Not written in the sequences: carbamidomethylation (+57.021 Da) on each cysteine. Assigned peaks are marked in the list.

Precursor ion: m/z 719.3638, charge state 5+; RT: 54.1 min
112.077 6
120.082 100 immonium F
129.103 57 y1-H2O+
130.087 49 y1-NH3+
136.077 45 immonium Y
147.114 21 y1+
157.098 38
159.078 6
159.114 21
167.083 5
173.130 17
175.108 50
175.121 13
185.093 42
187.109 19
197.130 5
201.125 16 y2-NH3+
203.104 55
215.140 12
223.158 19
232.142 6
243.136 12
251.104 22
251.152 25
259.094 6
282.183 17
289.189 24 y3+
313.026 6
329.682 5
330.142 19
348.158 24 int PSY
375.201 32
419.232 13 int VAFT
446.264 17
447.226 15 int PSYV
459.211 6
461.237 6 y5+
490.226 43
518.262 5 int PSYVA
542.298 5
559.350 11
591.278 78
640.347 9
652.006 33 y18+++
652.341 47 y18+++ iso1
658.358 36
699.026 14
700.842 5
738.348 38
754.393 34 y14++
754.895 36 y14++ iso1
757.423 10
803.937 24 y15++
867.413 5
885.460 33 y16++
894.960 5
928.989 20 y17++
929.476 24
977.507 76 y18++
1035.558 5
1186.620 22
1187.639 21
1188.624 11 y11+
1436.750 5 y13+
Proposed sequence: (+42.01)-GKVEIIANDQGNRTTPSYVAFTDTERLIGDAAK
ID confidence: likely
Other contenders: GK(+42.01)VEIIANDQGNRTTPSYVAFTDTERLIGDAAK, long shot
Measured neutral mass: 3591.783 Da

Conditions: Species sampled: Homo sapiens. Peptide fragmentation: HCD.